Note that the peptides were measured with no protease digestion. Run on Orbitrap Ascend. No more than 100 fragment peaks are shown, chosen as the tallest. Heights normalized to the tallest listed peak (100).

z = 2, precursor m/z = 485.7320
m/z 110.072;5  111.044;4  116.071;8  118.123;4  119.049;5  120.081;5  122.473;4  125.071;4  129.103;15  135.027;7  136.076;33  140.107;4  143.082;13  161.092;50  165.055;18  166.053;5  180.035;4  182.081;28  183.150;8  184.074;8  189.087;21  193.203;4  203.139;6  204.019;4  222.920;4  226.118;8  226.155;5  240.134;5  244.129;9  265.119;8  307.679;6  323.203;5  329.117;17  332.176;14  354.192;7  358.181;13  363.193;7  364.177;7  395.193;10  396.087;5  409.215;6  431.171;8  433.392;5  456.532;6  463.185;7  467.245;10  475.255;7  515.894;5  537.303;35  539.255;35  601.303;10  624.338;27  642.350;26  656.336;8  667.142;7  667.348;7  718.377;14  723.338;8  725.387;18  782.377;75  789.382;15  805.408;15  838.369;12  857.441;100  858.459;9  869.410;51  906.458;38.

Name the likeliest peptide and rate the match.
TSDKPLM(ox)Y (confidence 0.99)

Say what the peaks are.
y(6)+ (782.38), y(7)+ (869.41), a(2)+ (161.09), y(4)+ (539.26), Y immonium (136.08), y(1)+ (182.08), b(6)-H2O+ (624.34), b(6)+ (642.35), b(2)+ (189.09), b(7)-CH4SO+ (725.39), y(2)+ (329.12), y(7)-CH4SO+ (805.41), b(7)+ (789.38), y(6)-CH4SO+ (718.38), internal-PLM(ox) (358.18), b(7)++ (395.19), internal-DK (244.13), y(2)-CH4SO+ (265.12), y(5)+ (667.35), y(4)-CH4SO+ (475.26), internal-KP (226.16)